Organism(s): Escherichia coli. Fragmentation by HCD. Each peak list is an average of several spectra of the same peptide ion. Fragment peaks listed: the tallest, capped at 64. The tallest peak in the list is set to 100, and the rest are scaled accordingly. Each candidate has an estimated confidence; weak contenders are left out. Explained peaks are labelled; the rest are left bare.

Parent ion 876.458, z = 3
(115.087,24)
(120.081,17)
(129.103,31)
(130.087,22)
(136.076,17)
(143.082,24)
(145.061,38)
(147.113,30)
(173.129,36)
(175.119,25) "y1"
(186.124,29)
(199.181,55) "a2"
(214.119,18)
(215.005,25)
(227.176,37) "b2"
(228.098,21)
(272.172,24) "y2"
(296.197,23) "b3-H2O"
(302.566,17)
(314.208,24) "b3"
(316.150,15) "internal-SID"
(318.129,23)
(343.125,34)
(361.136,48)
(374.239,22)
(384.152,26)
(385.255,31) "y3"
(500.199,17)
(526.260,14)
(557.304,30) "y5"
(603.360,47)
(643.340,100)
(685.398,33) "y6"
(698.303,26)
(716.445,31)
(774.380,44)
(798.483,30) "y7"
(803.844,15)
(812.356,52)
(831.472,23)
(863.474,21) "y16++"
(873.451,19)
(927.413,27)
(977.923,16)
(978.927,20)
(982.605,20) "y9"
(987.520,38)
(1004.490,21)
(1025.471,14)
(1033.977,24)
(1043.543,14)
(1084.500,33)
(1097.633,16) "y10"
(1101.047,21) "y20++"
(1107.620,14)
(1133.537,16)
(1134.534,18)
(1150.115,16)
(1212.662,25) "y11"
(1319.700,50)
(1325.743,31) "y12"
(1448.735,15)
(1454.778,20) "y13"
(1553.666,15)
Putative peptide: ILSIDNDMSALELDDAILKGDIPR (prob. 99%)
Elemental formula: C113H191N29O40S
Intensity explained: 28%
Residues whose order the peaks leave open: D5-M8, S9-L11, A16-I17, G20-D21